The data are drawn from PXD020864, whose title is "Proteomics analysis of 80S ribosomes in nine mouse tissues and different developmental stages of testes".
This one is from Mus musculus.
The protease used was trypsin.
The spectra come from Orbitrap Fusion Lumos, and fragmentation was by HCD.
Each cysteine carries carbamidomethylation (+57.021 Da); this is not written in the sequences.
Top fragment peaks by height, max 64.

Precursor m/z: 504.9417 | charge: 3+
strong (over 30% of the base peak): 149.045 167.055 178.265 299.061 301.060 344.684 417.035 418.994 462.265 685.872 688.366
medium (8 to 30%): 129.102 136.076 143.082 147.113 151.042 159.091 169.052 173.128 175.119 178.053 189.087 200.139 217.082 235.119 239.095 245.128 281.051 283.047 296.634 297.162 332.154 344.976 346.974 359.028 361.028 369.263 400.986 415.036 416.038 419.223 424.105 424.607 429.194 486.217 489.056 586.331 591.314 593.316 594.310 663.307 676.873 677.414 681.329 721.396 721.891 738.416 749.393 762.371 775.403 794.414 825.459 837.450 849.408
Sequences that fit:
1. AAGARPLTSPESLSR: 99%
Mods: none
Chemical formula: C63H109N21O22
Intensity explained: 25%
Bonds covered: 7 of 14
From protein: Large proline-rich protein BAG6 (Bag6, Q9Z1R2)
Neutral mass: 1511.803 Da
Order not shown by the fragments: G3-T8, S12-S14
Identified fragments: 143.08 b2, 175.12 y1, 245.13 y2-NH3, 344.68 y6^2+, 462.27 y4, 591.31 y5, 676.87 y13-H2O^2+, 685.87 y13^2+, 688.37 y6, 721.40 y14^2+, 721.89 y14^2+ M+1, 738.42 b8, 775.40 y7, 825.46 b9